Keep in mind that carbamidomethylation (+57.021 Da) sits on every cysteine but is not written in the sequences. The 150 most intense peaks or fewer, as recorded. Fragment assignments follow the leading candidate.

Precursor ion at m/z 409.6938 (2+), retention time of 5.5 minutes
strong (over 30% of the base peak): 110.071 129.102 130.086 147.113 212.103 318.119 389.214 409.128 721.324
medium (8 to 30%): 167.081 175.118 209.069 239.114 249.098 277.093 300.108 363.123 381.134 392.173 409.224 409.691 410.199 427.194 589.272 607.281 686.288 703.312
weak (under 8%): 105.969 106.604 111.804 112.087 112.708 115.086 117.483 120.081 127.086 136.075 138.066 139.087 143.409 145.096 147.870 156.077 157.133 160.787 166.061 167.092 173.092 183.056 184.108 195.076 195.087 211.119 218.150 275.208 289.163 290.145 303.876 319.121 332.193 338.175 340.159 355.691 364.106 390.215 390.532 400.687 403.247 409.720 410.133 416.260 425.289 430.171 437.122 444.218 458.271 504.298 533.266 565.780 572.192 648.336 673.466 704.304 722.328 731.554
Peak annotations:
  147.113 y(1)
  218.150 y(2)
  332.193 y(4)
  389.214 y(5)
  607.281 y(6)
  721.324 y(7)
  212.103 b(2)
  430.171 b(3)
  129.102 y(1)-H2O
  130.086 y(1)-NH3
  704.304 y(7)-NH3
  195.076 b(2)-NH3
  184.108 a(2)
  400.687 p-H2O++
  409.691 p++
  390.215 y(5) 13C
  722.328 y(7) 13C
Ranked matches:
  PNW(diox)GGGAK, 90%
Mods: dioxidation on W3; Formula: C35H51N11O12; Calculated mass: 817.3719 Da; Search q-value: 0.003; Species: Homo sapiens

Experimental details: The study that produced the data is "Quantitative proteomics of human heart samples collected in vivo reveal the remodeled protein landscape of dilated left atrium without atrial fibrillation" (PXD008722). This one is from Homo sapiens. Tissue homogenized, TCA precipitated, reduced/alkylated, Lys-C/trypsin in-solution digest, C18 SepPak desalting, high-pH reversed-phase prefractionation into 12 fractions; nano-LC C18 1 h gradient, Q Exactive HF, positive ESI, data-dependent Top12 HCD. The sample: material: right atrium biopsy; clinical group: mitral valve regurgitation; fraction: 1. Enzyme used for proteolysis: trypsin. Method used for fragmentation: HCD.